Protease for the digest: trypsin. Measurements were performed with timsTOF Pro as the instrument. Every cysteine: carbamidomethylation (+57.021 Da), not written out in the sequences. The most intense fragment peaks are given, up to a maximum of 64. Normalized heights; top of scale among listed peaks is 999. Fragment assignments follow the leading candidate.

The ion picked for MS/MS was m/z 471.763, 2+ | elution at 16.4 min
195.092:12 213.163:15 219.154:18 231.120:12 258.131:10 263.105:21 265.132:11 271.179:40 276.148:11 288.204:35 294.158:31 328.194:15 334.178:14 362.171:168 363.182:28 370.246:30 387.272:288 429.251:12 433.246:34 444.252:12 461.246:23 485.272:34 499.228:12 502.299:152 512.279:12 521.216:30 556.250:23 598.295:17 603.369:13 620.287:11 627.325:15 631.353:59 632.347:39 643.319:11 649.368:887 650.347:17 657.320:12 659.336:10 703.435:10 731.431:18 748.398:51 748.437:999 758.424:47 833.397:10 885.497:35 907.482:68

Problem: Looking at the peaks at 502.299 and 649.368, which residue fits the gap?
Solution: The spacing of 147.069 matches phenylalanine (F), whose residue mass is 147.068.

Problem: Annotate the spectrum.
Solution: 263.105 [internal FD]; 271.179 [y(2)-NH3+]; 276.148 [b(3)-H2O+]; 288.204 [y(2)+]; 294.158 [b(3)+]; 362.171 [internal VFD]; 370.246 [y(3)-NH3+]; 387.272 [y(3)+]; 485.272 [y(4)-NH3+]; 499.228 [internal HVFD]; 502.299 [y(4)+]; 556.250 [b(5)+]; 631.353 [y(5)-H2O+]; 632.347 [y(5)-NH3+]; 649.368 [y(5)+]; 748.437 [y(6)+]; 885.497 [y(7)+]

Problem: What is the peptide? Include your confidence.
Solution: {"GHVFDVLR": "99%"}

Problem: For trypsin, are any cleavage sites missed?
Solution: Missed cleavages: none.

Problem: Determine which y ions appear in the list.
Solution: y2, y3, y4, y5, y6 and y7.